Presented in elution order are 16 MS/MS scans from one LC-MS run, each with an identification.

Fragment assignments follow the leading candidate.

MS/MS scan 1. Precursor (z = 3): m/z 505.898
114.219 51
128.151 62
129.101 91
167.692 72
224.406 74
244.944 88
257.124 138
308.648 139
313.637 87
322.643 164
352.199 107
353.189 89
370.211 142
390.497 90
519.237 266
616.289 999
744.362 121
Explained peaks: b2 at 257.12 | y5^2 at 308.65 | b3-H2O at 352.20 | b3 at 370.21 | y4 at 519.24 | y5 at 616.29
Proposed sequence: QQIC[Carbamidomethyl]NQQPPC[Carbamidomethyl]SR
ID confidence: 90%
Chemical formula: C59H98N22O21S2
Cleavages seen: 4 of 11
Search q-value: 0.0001
Taxon: Homo sapiens
Measured neutral mass: 1514.672 Da

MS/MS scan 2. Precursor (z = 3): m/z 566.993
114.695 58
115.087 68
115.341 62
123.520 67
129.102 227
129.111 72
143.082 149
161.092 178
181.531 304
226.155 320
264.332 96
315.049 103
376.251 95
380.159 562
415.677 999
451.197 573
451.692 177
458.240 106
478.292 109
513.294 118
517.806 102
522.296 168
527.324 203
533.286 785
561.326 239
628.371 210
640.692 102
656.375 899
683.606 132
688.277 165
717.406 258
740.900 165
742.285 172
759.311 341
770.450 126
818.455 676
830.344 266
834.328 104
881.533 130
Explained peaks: y4 at 533.29 | b6 at 656.38 | y6 at 717.41 | y7 at 818.46
Proposed sequence: RISAVEPKTALPFNR
ID confidence: 90%
Chemical formula: C76H127N23O21
Cleavages seen: 4 of 14
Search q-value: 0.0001
Taxon: Homo sapiens
Measured neutral mass: 1697.957 Da

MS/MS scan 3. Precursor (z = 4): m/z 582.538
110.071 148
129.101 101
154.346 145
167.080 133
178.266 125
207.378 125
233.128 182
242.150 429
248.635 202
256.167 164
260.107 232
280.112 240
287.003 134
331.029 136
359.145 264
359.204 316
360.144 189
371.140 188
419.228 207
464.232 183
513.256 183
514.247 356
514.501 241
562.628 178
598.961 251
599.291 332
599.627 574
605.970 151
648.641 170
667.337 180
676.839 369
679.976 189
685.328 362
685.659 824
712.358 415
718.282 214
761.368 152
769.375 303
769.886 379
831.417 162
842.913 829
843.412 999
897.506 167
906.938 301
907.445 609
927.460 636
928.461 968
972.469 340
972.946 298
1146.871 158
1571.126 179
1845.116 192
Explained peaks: imm(H) at 110.07 | y4^2 at 248.64 | b3 at 256.17 | y3 at 359.20 | y14^3 at 513.26 | y17^3 at 648.64 | y12^2 at 676.84 | y13^2 at 712.36 | y14^2 at 769.38 | y15^2 at 842.91 | y15^2+i at 843.41 | y16^2 at 906.94 | b17-H2O^2 at 907.45 | y17^2 at 972.47
Proposed sequence: AALQMQFNAAERETNGVHPSR
ID confidence: 90%
Chemical formula: C97H155N33O32S
Cleavages seen: 9 of 20
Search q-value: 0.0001
Taxon: Homo sapiens
Measured neutral mass: 2326.123 Da

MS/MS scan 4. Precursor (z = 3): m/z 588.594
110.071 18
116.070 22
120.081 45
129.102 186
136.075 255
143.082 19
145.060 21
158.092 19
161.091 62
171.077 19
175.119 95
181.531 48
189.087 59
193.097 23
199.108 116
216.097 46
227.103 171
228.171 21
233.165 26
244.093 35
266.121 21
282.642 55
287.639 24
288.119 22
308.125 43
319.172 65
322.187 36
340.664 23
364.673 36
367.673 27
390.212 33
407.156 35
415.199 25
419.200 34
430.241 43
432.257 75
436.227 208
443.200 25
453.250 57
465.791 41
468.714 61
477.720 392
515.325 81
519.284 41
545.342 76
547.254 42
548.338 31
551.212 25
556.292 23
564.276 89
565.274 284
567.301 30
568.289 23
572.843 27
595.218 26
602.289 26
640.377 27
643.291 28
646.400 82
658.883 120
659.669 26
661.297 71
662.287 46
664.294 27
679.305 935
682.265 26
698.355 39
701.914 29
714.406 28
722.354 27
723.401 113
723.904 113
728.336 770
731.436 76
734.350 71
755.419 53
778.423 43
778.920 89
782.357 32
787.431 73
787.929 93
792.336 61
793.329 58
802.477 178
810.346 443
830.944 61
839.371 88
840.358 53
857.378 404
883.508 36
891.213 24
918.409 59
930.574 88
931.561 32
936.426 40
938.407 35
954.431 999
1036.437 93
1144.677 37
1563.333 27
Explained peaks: imm(F) at 120.08 | imm(Y) at 136.08 | internal-SG at 145.06 | y1-NH3 at 158.09 | y1 at 175.12 | b2-NH3 at 199.11 | internal-QD-CO at 216.10 | internal-PE at 227.10 | internal-QD at 244.09 | b5^2 at 282.64 | internal-SGY at 308.13 | y2 at 322.19 | y5^2 at 364.67 | internal-YQD at 407.16 | y7-H2O^2 at 468.71 | y7^2 at 477.72 | b5-NH3 at 547.25 | b5 at 564.28 | y4 at 565.27 | b6-H2O at 661.30 | b6 at 679.31 | y5 at 728.34 | b7-H2O at 792.34 | b7 at 810.35 | y6-H2O at 839.37 | y6-NH3 at 840.36 | y6 at 857.38 | y7-H2O at 936.43 | y7 at 954.43 | b9 at 1036.44
Proposed sequence: KSGYQDMPEYENFR
ID confidence: 99%
Chemical formula: C77H110N20O26S
Cleavages seen: 8 of 13
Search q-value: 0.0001
Taxon: Homo sapiens
Measured neutral mass: 1762.760 Da
Looks chimeric with: TSQETADVKASVLLGSR, 3+, precursor 587.98. Ions: b2 at 189.09 | y3 at 319.17 | y4 at 432.26 | y5 at 545.34 | y7 at 731.44 | y8 at 802.48 | y9 at 930.57

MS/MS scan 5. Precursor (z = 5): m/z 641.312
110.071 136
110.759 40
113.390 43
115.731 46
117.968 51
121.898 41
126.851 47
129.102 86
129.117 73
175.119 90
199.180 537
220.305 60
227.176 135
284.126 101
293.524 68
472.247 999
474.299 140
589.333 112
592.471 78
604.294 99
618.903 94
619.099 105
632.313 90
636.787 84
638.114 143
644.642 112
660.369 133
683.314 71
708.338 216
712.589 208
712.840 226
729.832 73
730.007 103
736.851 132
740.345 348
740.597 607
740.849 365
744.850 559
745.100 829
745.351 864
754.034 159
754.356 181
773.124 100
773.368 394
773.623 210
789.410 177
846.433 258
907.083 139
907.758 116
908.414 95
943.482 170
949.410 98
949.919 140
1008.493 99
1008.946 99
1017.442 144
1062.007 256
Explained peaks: imm(H) at 110.07 | y1 at 175.12 | a2 at 199.18 | b2 at 227.18 | internal-PGE at 284.13 | y9^2 at 472.25 | y4 at 474.30 | y5 at 589.33 | y6 at 660.37 | b17^3 at 708.34 | y7 at 789.41 | y8 at 846.43 | y23^3 at 907.08 | y9 at 943.48 | b17^2 at 1062.01
Proposed sequence: LIEKEC[Carbamidomethyl]LEKESRDYDVDHPGEADSVLR
ID confidence: 90%
Chemical formula: C135H216N38O50S
Cleavages seen: 10 of 26
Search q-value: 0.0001
Taxon: Homo sapiens
Measured neutral mass: 3201.524 Da

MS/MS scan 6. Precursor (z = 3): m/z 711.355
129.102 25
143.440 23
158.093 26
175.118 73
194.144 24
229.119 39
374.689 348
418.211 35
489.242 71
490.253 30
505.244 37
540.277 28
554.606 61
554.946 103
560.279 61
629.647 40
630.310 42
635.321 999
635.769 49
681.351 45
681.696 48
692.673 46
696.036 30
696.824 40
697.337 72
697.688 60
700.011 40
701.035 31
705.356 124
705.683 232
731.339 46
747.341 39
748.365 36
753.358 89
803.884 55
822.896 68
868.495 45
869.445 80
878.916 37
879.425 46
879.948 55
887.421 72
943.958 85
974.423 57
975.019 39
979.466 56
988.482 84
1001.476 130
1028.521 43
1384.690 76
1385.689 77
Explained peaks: y1-NH3 at 158.09 | y1 at 175.12 | b2 at 229.12 | y7^2 at 374.69 | y5 at 505.24 | y16^3 at 635.32 | y12^2 at 696.82 | precursor-H2O^3 at 705.36 | precursor-NH3^3 at 705.68 | y7-NH3 at 731.34 | y7 at 748.37 | y13^2 at 753.36 | y14-NH3^2 at 822.90 | b7 at 868.50 | y15-NH3^2 at 887.42 | y16-NH3^2 at 943.96 | y9-NH3 at 974.42 | b17^2 at 979.47 | y17-NH3^2 at 1001.48 | b8 at 1028.52 | b11 at 1384.69 | b11+i at 1385.69
Proposed sequence: IDLERLQC[Carbamidomethyl]LNESREGSGR
ID confidence: 90%
Chemical formula: C85H146N30O32S
Cleavages seen: 8 of 17
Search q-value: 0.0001
Taxon: Homo sapiens
Measured neutral mass: 2131.043 Da

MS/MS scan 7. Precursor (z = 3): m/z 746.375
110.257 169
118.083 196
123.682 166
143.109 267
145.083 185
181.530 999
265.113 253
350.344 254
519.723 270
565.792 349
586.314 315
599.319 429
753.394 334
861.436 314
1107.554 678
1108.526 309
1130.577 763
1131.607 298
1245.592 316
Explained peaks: y10^2 at 565.79 | y5 at 586.31 | b5 at 599.32 | b7 at 753.39 | y7 at 861.44 | b11 at 1107.55 | y10 at 1130.58 | y11 at 1245.59
Proposed sequence: RALEEPGPAADPTAFQGPWAR
ID confidence: 90%
Chemical formula: C100H149N29O30
Cleavages seen: 6 of 20
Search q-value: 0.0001
Taxon: Homo sapiens
Measured neutral mass: 2236.103 Da

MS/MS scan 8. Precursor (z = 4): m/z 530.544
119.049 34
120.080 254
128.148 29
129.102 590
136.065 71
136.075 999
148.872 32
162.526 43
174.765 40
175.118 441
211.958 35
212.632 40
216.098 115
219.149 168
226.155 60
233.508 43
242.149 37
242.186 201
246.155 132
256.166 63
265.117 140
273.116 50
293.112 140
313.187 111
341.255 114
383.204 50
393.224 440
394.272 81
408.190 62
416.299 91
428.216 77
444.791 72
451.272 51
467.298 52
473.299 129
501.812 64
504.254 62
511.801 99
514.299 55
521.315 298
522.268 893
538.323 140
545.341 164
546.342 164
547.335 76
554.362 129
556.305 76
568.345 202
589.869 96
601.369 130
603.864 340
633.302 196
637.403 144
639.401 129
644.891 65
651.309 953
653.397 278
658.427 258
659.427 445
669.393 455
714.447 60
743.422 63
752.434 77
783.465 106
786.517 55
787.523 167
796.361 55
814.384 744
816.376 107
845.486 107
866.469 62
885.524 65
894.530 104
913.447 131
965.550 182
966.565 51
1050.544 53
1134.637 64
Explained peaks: imm(F) at 120.08 | imm(Y) at 136.08 | y1 at 175.12 | b5-H2O^2 at 219.15 | internal-PK at 226.16 | internal-QL at 242.15 | b2 at 242.19 | y2 at 246.16 | internal-YE-CO at 265.12 | internal-YE at 293.11 | internal-QLA at 313.19 | b3 at 341.26 | y3 at 393.22 | internal-PKQL at 467.30 | y4-H2O at 504.25 | b10^2 at 511.80 | y4 at 522.27 | b6 at 554.36 | b11^2 at 568.35 | b12^2 at 603.86 | y5-H2O at 633.30 | internal-PKQLAV at 637.40 | b13-NH3^2 at 644.89 | y5 at 651.31 | b13^2 at 653.40 | b7 at 669.39 | y6-H2O at 796.36 | b9 at 894.53 | y7 at 913.45
Proposed sequence: LKVGGVDPKQLAVYEEFAR
ID confidence: 99%
Chemical formula: C97H155N25O28
Cleavages seen: 14 of 18
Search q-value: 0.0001
Taxon: Homo sapiens
Measured neutral mass: 2118.147 Da

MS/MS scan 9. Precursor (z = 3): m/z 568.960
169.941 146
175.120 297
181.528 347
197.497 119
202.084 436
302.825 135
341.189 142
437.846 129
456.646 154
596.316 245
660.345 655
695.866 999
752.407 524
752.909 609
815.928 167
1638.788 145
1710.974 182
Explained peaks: y1 at 175.12 | b2 at 202.08 | y9^2 at 596.32 | y10^2 at 660.35 | y11^2 at 695.87 | y12^2 at 752.41 | y12^2+i at 752.91
Proposed sequence: SNLAQVIRQEFEDR
ID confidence: 90%
Chemical formula: C72H117N23O25
Cleavages seen: 5 of 13
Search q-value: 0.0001
Taxon: Homo sapiens
Measured neutral mass: 1703.858 Da

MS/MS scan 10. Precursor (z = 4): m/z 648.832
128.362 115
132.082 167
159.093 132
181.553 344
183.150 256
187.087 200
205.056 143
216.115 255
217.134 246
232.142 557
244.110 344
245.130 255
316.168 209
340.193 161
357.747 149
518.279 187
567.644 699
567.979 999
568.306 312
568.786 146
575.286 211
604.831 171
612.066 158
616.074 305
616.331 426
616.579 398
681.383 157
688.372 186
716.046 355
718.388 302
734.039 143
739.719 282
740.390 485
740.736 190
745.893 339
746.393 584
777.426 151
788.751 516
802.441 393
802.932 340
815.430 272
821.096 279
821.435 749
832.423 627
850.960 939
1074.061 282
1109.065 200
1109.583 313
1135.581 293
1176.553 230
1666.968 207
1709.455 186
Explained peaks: imm(W) at 159.09 | y2 at 232.14 | internal-PFA at 316.17 | y5 at 575.29 | y22^4 at 616.07 | y22^4+i at 616.33 | y22^4+2i at 616.58 | y6 at 688.37 | y19^3 at 716.05 | y20^3 at 739.72 | y21^3 at 788.75 | y22^3 at 821.10 | y22^3+i at 821.44 | y8 at 832.42 | y20^2 at 1109.07 | y11 at 1176.55
Proposed sequence: MPFAWAARPIFKDTQGSLDLDGR
ID confidence: 90%
Chemical formula: C117H178N32O33S
Cleavages seen: 9 of 22
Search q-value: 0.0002
Taxon: Homo sapiens
Measured neutral mass: 2591.299 Da

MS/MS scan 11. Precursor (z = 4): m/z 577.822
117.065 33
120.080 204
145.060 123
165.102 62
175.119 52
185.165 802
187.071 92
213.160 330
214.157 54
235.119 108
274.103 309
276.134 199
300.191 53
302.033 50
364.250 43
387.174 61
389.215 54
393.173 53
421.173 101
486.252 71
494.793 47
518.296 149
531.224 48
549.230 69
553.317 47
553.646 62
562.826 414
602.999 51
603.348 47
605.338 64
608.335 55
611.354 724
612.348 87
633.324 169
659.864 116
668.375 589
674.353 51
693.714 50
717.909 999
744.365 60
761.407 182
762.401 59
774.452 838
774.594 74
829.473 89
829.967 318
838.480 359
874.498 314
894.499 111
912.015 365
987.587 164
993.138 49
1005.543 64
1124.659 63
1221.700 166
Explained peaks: internal-SG-CO at 117.07 | imm(F) at 120.08 | internal-SG at 145.06 | y1 at 175.12 | a2 at 185.17 | internal-GE at 187.07 | b2 at 213.16 | internal-PH at 235.12 | internal-SGE at 274.10 | internal-FQ at 276.13 | b3 at 300.19 | internal-SGEF at 421.17 | b5 at 486.25 | y4 at 518.30 | y9^2 at 562.83 | y10^2 at 611.35 | b6 at 633.32 | y11-NH3^2 at 659.86 | y11^2 at 668.38 | y12^2 at 717.91 | b7-NH3 at 744.37 | y13^2 at 774.45 | b15-H2O^2 at 829.47 | b15-NH3^2 at 829.97 | b15^2 at 838.48 | y7 at 874.50 | y15^2 at 912.02 | y8 at 987.59 | y9 at 1124.66 | y10 at 1221.70
Proposed sequence: VLSGEFQIVNPHLLKDLTER
ID confidence: 99%
Chemical formula: C104H170N28O31
Cleavages seen: 14 of 19
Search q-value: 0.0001
Taxon: Homo sapiens
Measured neutral mass: 2307.259 Da

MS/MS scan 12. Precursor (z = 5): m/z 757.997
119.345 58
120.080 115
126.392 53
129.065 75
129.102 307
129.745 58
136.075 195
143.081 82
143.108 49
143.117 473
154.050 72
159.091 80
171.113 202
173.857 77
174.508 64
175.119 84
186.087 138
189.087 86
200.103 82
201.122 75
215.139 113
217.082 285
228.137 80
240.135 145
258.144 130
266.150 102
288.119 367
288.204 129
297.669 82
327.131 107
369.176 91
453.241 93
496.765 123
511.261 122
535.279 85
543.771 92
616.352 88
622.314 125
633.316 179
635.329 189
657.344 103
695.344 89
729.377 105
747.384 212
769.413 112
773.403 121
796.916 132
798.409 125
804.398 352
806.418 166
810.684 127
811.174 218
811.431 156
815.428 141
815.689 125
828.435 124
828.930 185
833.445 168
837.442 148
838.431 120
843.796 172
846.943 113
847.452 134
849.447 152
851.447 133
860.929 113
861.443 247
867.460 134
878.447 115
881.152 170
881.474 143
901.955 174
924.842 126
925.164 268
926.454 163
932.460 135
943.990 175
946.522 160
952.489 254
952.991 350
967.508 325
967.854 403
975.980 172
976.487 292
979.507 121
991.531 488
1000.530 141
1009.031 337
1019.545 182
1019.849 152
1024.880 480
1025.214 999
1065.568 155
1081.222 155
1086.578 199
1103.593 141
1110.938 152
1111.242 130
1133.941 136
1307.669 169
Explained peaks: a2 at 143.12 | b2 at 171.11 | y1 at 175.12 | internal-AAG at 200.10 | b3-H2O at 240.14 | b3 at 258.14 | internal-SEA at 288.12 | y2 at 288.20 | b4-H2O at 369.18 | b6-H2O at 511.26 | y10^2 at 616.35 | y16^3 at 635.33 | y12-NH3^2 at 729.38 | y13^2 at 773.40 | y14-H2O^2 at 828.44 | b16^2 at 828.93 | y14^2 at 837.44 | y22^3 at 881.15 | y15^2 at 901.96 | y23^3 at 924.84 | y16^2 at 952.49 | y16^2+i at 952.99 | y24^3 at 967.51 | y17^2 at 1009.03 | y26^3 at 1024.88 | y26^3+i at 1025.21 | y18^2 at 1065.57 | y28^3 at 1086.58 | y9 at 1103.59 | y30^3 at 1133.94
Proposed sequence: GLSEAAGQTAQMLERIILTEQANEKMNAKLEELR
ID confidence: 99%
Chemical formula: C159H273N47O55S2
Cleavages seen: 18 of 33
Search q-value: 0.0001
Taxon: Homo sapiens
Measured neutral mass: 3784.949 Da

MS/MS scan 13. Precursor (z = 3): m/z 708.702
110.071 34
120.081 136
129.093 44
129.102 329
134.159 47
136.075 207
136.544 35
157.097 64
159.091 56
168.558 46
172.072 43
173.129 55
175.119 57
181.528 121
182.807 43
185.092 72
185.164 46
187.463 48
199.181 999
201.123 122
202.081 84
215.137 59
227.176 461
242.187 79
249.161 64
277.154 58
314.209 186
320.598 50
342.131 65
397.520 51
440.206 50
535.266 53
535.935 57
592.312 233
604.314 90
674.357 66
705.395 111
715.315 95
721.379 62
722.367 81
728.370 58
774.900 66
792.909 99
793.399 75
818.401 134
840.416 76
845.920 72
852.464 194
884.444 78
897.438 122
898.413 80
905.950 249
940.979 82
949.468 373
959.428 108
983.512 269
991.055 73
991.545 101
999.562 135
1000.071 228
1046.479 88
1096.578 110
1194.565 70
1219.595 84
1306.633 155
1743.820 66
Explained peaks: imm(F) at 120.08 | internal-SP-CO at 157.10 | internal-LS-CO at 173.13 | internal-SP at 185.09 | a2 at 199.18 | internal-LS at 201.12 | internal-SN at 202.08 | b2 at 227.18 | internal-KL at 242.19 | b3 at 314.21 | internal-PED at 342.13 | y5 at 592.31 | y6 at 705.40 | y13^2 at 792.91 | y7 at 852.46 | y15-NH3^2 at 897.44 | y15^2 at 905.95 | y16^2 at 949.47 | y8 at 983.51 | y9 at 1096.58
Proposed sequence: LLSPEDMNKLMFLKSNML
ID confidence: 90%
Chemical formula: C94H158N22O27S3
Cleavages seen: 8 of 17
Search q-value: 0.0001
Taxon: Homo sapiens
Measured neutral mass: 2123.084 Da

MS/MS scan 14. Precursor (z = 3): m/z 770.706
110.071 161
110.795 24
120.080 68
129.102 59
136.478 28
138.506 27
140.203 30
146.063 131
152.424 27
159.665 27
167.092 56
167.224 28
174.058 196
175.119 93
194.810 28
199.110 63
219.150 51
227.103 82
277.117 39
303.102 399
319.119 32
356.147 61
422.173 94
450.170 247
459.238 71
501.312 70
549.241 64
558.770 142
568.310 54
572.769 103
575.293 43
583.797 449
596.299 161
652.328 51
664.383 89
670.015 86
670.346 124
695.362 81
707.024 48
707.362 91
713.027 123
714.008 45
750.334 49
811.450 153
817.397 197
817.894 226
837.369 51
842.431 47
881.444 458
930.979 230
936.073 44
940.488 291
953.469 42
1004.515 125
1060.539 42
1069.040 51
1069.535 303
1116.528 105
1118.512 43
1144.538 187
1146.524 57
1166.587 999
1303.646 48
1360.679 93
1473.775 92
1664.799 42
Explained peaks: imm(H) at 110.07 | imm(F) at 120.08 | a1 at 146.06 | b1 at 174.06 | y1 at 175.12 | internal-PE-CO at 199.11 | internal-PE at 227.10 | internal-EF at 277.12 | b2 at 303.10 | internal-PEE at 356.15 | a3 at 422.17 | b3 at 450.17 | internal-KC[Carbamidomethyl]LG at 459.24 | y4 at 501.31 | b4 at 549.24 | b9^2 at 572.77 | y9^2 at 583.80 | y10^2 at 652.33 | y5 at 664.38 | y16^3 at 670.02 | y16^3+i at 670.35 | y17^3 at 713.03 | b12^2 at 750.33 | y6 at 811.45 | y13^2 at 817.40 | y13^2+i at 817.89 | b6 at 837.37 | y14^2 at 881.44 | y15^2 at 930.98 | y7 at 940.49 | y16^2 at 1004.52 | y17^2 at 1069.04 | y8 at 1069.54 | b9 at 1144.54 | y9 at 1166.59 | y10 at 1303.65 | y11 at 1360.68
Proposed sequence: [Acetyl]-MEFVKC[Carbamidomethyl]LGHPEEFYNLVR
ID confidence: 99%
Chemical formula: C105H156N26O29S2
Cleavages seen: 15 of 17
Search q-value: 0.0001
Taxon: Homo sapiens
Measured neutral mass: 2309.096 Da

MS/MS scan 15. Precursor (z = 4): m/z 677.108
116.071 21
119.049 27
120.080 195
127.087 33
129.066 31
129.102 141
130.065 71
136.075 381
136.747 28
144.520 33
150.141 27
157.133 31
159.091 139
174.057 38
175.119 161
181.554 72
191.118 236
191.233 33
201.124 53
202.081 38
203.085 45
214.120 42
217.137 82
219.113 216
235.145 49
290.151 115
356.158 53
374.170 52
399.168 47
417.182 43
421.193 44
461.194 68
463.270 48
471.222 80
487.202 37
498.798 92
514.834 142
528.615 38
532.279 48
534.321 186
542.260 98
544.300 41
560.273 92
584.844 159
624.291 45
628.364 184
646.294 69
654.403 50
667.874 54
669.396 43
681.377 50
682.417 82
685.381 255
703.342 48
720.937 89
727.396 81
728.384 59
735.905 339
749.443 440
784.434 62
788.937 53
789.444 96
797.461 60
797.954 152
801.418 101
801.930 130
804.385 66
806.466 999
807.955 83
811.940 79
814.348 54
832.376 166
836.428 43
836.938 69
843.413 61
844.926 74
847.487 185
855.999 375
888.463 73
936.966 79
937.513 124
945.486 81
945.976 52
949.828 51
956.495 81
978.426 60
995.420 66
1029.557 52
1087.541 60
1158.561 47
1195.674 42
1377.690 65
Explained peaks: imm(Y) at 136.08 | imm(W) at 159.09 | y1 at 175.12 | internal-NGSP at 356.16 | b4-NH3 at 399.17 | internal-TEW at 417.18 | y8^2 at 514.83 | b6 at 646.29 | y12^2 at 720.94 | y13^2 at 749.44 | y14-H2O^2 at 797.46 | y14-NH3^2 at 797.95 | y14^2 at 806.47 | b7-H2O at 814.35 | b7 at 832.38 | y15-NH3^2 at 847.49 | y15^2 at 856.00 | y16^2 at 937.51 | b8 at 995.42
Proposed sequence: QMGVTEWYVNGSPIDTLREILKR
ID confidence: 90%
Chemical formula: C120H193N33O36S
Cleavages seen: 8 of 22
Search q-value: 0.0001
Taxon: Homo sapiens
Measured neutral mass: 2704.403 Da

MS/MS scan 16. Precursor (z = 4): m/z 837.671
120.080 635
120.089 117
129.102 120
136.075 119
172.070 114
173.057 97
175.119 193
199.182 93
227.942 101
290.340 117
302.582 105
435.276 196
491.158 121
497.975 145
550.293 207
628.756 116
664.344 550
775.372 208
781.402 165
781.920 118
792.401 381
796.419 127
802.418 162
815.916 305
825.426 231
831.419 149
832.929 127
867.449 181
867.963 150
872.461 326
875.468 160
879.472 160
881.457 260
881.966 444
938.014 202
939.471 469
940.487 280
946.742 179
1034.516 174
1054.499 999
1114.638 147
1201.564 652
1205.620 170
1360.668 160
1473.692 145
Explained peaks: imm(F) at 120.08 | imm(Y) at 136.08 | y1 at 175.12 | y3 at 435.28 | y4 at 550.29 | b5 at 664.34 | b6-H2O at 775.37 | b13^2 at 781.40 | y6 at 792.40 | b14-H2O^2 at 815.92 | b15-H2O^2 at 872.46 | b15^2 at 881.46 | b15^2+i at 881.97 | b16^2 at 938.01 | y7 at 939.47 | b8 at 1034.52 | y8 at 1054.50 | y9 at 1201.56 | b11-NH3 at 1360.67 | y12 at 1473.69
Proposed sequence: DKYRTEIQQQSALSLLNGTFDFQNDFLR
ID confidence: 90%
Chemical formula: C148H227N41O48
Cleavages seen: 12 of 27
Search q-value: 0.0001
Taxon: Homo sapiens
Measured neutral mass: 3346.655 Da

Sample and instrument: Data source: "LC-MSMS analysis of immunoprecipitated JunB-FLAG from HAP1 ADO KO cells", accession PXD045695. Taxonomy: Homo sapiens. The study asks whether N-terminal cysteine proteins are acetylated by NatA or oxidised by the oxygen-sensing enzyme ADO. Here, FLAG-tagged JunB was immunoprecipitated from ADO knockout HAP1 cells treated with control siRNA or siRNA against NAA10 or NAA20, with two biological replicates each. The JunB N-terminal acetylation status was then determined by LC-MS/MS. Experimental condition: strain: HAP1; material: cells; genotype: ADO knockout, transfected with JUNB-FLAG plasmid; health: chronic myelogenous leukemia derived cell line; treatment: non-targeting control siRNA; dose: 25 nM siRNA; medium: IMDM; extract: JUNB-FLAG immunoprecipitation (Flag-Trap), Arg-C digest. Note that the data were acquired on Orbitrap Eclipse with HCD fragmentation.